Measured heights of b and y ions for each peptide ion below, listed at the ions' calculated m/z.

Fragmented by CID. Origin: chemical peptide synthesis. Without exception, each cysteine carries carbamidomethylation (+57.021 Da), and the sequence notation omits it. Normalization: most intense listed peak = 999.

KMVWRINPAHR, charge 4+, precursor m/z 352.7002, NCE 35
104.731 : 1 [y2+++]
128.410 : 5 [y3+++]
156.593 : 55 [y2++]
160.761 : 1 [y4+++]
175.119 : 112 [y1]
180.109 : 6 [b3++]
192.111 : 1 [y3++]
198.775 : 2 [y5+++]
234.469 : 6 [b5+++]
236.470 : 6 [y6+++]
240.638 : 117 [y4++]
260.143 : 6 [b2]
272.163 : 15 [b6+++]
273.149 : 10 [b4++]
288.503 : 75 [y7+++]
297.659 : 28 [y5++]
310.178 : 79 [b7+++]
312.178 : 999 [y2]
342.529 : 72 [b8+++]
354.201 : 3 [y6++]
359.211 : 30 [b3]
366.208 : 20 [b9+++]
383.215 : 208 [y3]
383.553 : 208 [y9+++]
407.741 : 16 [b6++]
427.233 : 350 [y10+++]
432.252 : 41 [y7++]
464.763 : 689 [b7++]
480.268 : 69 [y4]
513.289 : 112 [b8++]
525.291 : 484 [y8++]
545.290 : 6 [b4]
548.808 : 32 [b9++]
574.825 : 114 [y9++]
594.311 : 4 [y5]
617.337 : 1 [b10++]
640.346 : 3 [y10++]
701.392 : 9 [b5]
707.395 : 2 [y6]
814.476 : 1 [b6]

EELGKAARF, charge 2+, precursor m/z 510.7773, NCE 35
166.086 : 10 [y1]
232.634 : 1 [y4++]
259.092 : 190 [b2]
279.150 : 1 [b5++]
296.682 : 67 [y5++]
322.187 : 62 [y2]
325.193 : 155 [y6++]
350.187 : 1 [b7++]
372.177 : 40 [b3]
381.735 : 999 [y7++]
393.224 : 250 [y3]
428.238 : 641 [b8++]
446.256 : 226 [y8++]
464.262 : 860 [y4]
557.293 : 18 [b5]
592.357 : 211 [y5]
628.330 : 32 [b6]
649.378 : 649 [y6]
699.367 : 15 [b7]
762.462 : 251 [y7]
855.468 : 7 [b8]
891.505 : 2 [y8]

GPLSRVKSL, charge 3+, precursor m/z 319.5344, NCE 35
132.102 : 8 [y1]
155.081 : 153 [b2]
174.118 : 1 [y3++]
219.134 : 21 [y2]
256.153 : 21 [b5++]
268.166 : 34 [b3]
305.687 : 7 [b6++]
345.219 : 200 [y6++]
347.229 : 11 [y3]
355.198 : 1 [b4]
369.735 : 10 [b7++]
401.761 : 999 [y7++]
413.251 : 30 [b8++]
446.297 : 8 [y4]
450.287 : 76 [y8++]
511.299 : 2 [b5]
602.398 : 1 [y5]
610.367 : 1 [b6]
689.430 : 1 [y6]

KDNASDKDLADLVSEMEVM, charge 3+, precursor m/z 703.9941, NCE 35
215.108 : 1 [b4++]
244.129 : 3 [b2]
249.127 : 30 [y2]
316.138 : 1 [b6++]
358.172 : 1 [b3]
378.169 : 4 [y3]
380.185 : 2 [b7++]
429.209 : 5 [b4]
437.699 : 4 [b8++]
494.241 : 7 [b9++]
509.210 : 13 [y4]
516.241 : 4 [b5]
529.759 : 21 [b10++]
587.273 : 17 [b11++]
631.268 : 14 [b6]
638.252 : 17 [y5]
643.815 : 36 [b12++]
693.349 : 164 [b13++]
725.284 : 39 [y6]
736.865 : 25 [b14++]
740.357 : 2 [y13++]
759.363 : 2 [b7]
797.871 : 6 [y14++]
801.386 : 79 [b15++]
824.353 : 11 [y7]
841.387 : 5 [y15++]
866.907 : 80 [b16++]
874.390 : 5 [b8]
931.428 : 853 [b17++]
933.927 : 15 [y17++]
937.437 : 25 [y8]
980.962 : 999 [b18++]
987.474 : 2 [b9]
991.440 : 8 [y18++]
1052.464 : 5 [y9]
1058.511 : 3 [b10]
1123.501 : 2 [y10]
1236.585 : 1 [y11]
1286.622 : 1 [b12]
1385.691 : 1 [b13]
1601.765 : 1 [b15]

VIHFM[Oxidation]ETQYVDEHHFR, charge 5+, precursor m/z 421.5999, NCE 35
175.119 : 79 [y1]
199.440 : 71 [y4+++]
213.160 : 133 [b2]
230.127 : 49 [y3++]
242.454 : 23 [y5+++]
249.147 : 49 [b4++]
298.656 : 429 [y4++]
313.819 : 181 [y7+++]
322.187 : 167 [y2]
350.219 : 81 [b3]
363.178 : 219 [y5++]
368.174 : 330 [y8+++]
387.186 : 61 [b6++]
420.691 : 9 [y6++]
437.710 : 285 [b7++]
459.246 : 281 [y3]
470.225 : 990 [y7++]
487.557 : 52 [y11+++]
497.287 : 38 [b4]
501.739 : 576 [b8++]
536.568 : 21 [y12+++]
549.249 : 21 [b13+++]
551.757 : 844 [y8++]
583.271 : 999 [b9++]
585.591 : 14 [y13+++]
596.305 : 116 [y4]
631.278 : 433 [y14+++]
644.323 : 30 [b5]
666.310 : 30 [y10++]
690.319 : 4 [b11++]
725.348 : 4 [y5]
773.365 : 24 [b6]
804.349 : 1 [y12++]
840.375 : 9 [y6]
874.413 : 9 [b7]
1002.471 : 76 [b8]
1165.535 : 1 [b9]

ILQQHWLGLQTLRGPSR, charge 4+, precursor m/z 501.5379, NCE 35
175.119 : 4 [y1]
180.106 : 1 [y3++]
191.447 : 1 [y5+++]
227.175 : 120 [b2]
229.142 : 4 [y6+++]
262.151 : 5 [y2]
286.667 : 6 [y5++]
305.510 : 3 [y8+++]
310.679 : 12 [b5++]
343.205 : 7 [y9+++]
343.209 : 7 [y6++]
355.234 : 20 [b3]
359.204 : 3 [y3]
362.212 : 4 [y10+++]
393.733 : 23 [y7++]
399.907 : 9 [y11+++]
403.719 : 40 [b6++]
416.225 : 16 [y4]
457.762 : 49 [y8++]
460.261 : 65 [b7++]
461.933 : 27 [y12+++]
483.293 : 55 [b4]
507.620 : 22 [y13+++]
514.304 : 24 [y9++]
529.975 : 7 [b13+++]
542.815 : 260 [y10++]
545.314 : 46 [b9++]
548.983 : 6 [b14+++]
550.306 : 71 [y14+++]
581.334 : 45 [b15+++]
592.992 : 999 [y15+++]
599.357 : 115 [y11++]
609.343 : 8 [b10++]
610.344 : 10 [b16+++]
620.352 : 9 [b5]
630.687 : 782 [y16+++]
692.396 : 56 [y12++]
716.409 : 1 [b12++]
760.926 : 19 [y13++]
806.431 : 17 [b6]
919.515 : 4 [b7]
945.526 : 1 [y16++]
976.536 : 2 [b8]
1084.622 : 1 [y10]
1089.620 : 1 [b9]

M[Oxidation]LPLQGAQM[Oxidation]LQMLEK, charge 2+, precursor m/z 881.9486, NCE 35
261.127 : 7 [b2]
276.155 : 10 [y2]
358.180 : 8 [b3]
389.239 : 25 [y3]
454.733 : 2 [y7++]
471.264 : 25 [b4]
520.280 : 55 [y4]
554.280 : 5 [y9++]
599.322 : 44 [b5]
646.820 : 14 [y11++]
648.339 : 35 [y5]
656.344 : 36 [b6]
703.363 : 6 [y12++]
727.381 : 33 [b7]
751.889 : 999 [y13++]
761.423 : 34 [y6]
808.431 : 28 [y14++]
855.439 : 46 [b8]
908.458 : 33 [y7]
1002.475 : 15 [b9]
1036.517 : 61 [y8]
1107.554 : 30 [y9]
1115.559 : 25 [b10]
1164.575 : 168 [y10]
1243.617 : 38 [b11]
1292.634 : 53 [y11]
1374.658 : 29 [b12]
1405.718 : 7 [y12]
1487.742 : 30 [b13]
1502.771 : 83 [y13]
1615.855 : 1 [y14]
1616.784 : 18 [b14]

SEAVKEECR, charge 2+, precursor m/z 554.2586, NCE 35
175.119 : 42 [y1]
217.082 : 314 [b2]
258.145 : 16 [b5++]
288.119 : 507 [b3]
297.121 : 3 [y4++]
335.150 : 458 [y2]
361.169 : 213 [y5++]
387.187 : 135 [b4]
410.703 : 135 [y6++]
446.221 : 902 [y7++]
464.192 : 209 [y3]
467.203 : 20 [b8++]
510.743 : 119 [y8++]
515.282 : 49 [b5]
593.235 : 706 [y4]
644.325 : 108 [b6]
721.330 : 999 [y5]
773.368 : 266 [b7]
820.398 : 232 [y6]
891.435 : 189 [y7]
933.398 : 37 [b8]
1020.478 : 1 [y8]